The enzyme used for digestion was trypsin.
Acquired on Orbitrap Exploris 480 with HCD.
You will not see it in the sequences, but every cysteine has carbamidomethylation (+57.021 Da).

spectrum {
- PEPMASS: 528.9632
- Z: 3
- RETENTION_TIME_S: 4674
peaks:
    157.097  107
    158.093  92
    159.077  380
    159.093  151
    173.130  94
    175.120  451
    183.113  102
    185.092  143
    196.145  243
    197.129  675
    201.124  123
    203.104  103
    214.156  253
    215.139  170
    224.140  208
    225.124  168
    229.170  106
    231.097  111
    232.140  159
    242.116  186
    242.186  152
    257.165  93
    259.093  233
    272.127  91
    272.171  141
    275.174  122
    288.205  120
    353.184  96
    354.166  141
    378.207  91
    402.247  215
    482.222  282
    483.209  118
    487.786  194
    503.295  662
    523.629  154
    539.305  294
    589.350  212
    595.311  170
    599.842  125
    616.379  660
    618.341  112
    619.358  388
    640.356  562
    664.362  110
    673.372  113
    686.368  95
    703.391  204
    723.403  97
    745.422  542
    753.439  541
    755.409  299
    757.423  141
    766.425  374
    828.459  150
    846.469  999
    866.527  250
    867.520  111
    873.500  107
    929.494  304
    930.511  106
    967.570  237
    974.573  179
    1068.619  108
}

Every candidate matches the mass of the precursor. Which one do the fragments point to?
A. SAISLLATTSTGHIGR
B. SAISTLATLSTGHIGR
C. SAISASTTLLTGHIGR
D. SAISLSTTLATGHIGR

C, namely SAISASTTLLTGHIGR. b and y ions that find a matching peak: 6 for A, 6 for B, 9 for C and 5 for D.

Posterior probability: 0.99
Peak annotations: 640.356 (y6); 753.439 (y7); 175.120 (y1); 159.077 (b2); 539.305 (y5); 866.527 (y8); 967.570 (y9); 232.140 (y2); 1068.619 (y10); 158.093 (y1-NH3)